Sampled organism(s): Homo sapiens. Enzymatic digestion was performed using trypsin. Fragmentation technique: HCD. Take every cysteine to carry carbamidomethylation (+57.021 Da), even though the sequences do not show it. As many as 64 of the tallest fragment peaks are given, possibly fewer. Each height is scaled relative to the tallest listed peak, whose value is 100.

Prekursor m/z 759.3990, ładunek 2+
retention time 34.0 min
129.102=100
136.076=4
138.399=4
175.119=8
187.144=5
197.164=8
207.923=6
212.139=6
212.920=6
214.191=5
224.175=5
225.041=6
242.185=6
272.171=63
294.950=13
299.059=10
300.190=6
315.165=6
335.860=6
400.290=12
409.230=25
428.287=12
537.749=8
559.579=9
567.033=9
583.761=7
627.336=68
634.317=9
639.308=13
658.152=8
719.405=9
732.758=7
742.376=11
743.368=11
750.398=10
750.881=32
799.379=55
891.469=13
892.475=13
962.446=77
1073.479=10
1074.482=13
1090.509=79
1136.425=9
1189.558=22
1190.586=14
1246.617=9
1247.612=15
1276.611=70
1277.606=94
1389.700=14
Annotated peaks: 175.119 y1 +R | 272.171 y2 +P | 409.230 y3 +H | 627.336 y5 +AF | 742.376 y6 +D | 799.379 y7 +G | 962.446 y8 +Y | 1090.509 y9 +Q | 1189.558 y10 +V | 1276.611 y11 +S | 1389.700 y12 +I | 242.185 b2 +KI | 428.287 b4 +SV | 719.405 b6 +QY | 891.469 b8 +GD | 1246.617 b11 +AFH | 1073.479 y9-NH3 | 224.175 b2-H2O | 214.191 a2 | 400.290 a4 | 750.398 p-H2O^2+ | 750.881 p-NH3^2+ | 300.190 int. ISV | 315.165 int. SVQ | 136.076 Y immonium | 892.475 b8 iso1 | 1074.482 y9-NH3 iso1 | 1277.606 y11 iso1
Best hit: KISVQYGDAFHPR [99%]
Monoisotopic mass: 1516.7787 Da | Precursor mass error: +3.2 ppm | Bond coverage: 11 of 12 | Species: Homo sapiens | Precursor neutral mass: 1516.783 Da | Residues the ladder does not order: A9-F10